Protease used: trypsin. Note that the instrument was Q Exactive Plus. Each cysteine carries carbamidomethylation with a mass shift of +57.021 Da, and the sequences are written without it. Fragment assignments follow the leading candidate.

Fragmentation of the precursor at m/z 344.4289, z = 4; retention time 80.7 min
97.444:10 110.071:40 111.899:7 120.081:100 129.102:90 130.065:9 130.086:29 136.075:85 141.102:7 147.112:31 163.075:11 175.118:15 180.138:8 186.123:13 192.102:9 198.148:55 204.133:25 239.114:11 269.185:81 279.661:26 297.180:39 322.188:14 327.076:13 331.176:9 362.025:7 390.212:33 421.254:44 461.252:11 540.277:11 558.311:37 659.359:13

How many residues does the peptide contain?
The peptide has 11 residues.

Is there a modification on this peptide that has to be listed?
Modifications to report: none.

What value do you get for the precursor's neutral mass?
Mass (neutral) 1373.686 Da, computed as (m/z − 1.00728) × 4.

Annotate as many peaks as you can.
[(110.071, "imm. H"), (120.081, "imm. F"), (136.075, "imm. Y"), (175.118, "y1"), (186.123, "b2"), (239.114, "internal TH"), (279.661, "y4^2"), (322.188, "y2"), (331.176, "b3-H2O"), (421.254, "y3"), (558.311, "y4"), (659.359, "y5")]

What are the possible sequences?
GKYGFYTHVFR [almost certain]

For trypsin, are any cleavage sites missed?
The chain stayed uncut after K2, which makes 1.